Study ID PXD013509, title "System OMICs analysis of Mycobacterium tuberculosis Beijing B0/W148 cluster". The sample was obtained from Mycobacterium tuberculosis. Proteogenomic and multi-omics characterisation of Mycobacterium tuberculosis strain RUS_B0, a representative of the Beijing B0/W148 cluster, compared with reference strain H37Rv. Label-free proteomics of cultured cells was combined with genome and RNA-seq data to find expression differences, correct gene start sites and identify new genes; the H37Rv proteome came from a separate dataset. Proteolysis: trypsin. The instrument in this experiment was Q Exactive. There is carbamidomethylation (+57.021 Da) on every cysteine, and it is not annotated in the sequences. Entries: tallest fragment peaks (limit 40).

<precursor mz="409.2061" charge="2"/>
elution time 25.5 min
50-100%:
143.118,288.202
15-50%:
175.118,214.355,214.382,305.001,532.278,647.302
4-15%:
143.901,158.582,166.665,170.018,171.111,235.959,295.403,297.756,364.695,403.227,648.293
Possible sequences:
- GLDEDLR (confidence 0.99)
Modifications: none | Elemental formula: C33H56N10O14 | Calculated mass: 816.3977 Da | Precursor error: -0.1 ppm | Share of listed intensity explained: 60% | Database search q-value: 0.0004 | From protein: Nicotinate-nucleotide pyrophosphorylase [carboxylating] (nadC, P9WJJ7) | Measured neutral mass: 816.398 Da
Labelled peaks:
a2	143.118
y2	288.202
y5	647.302
y1	175.118
y4	532.278
y3	403.227
b2	171.111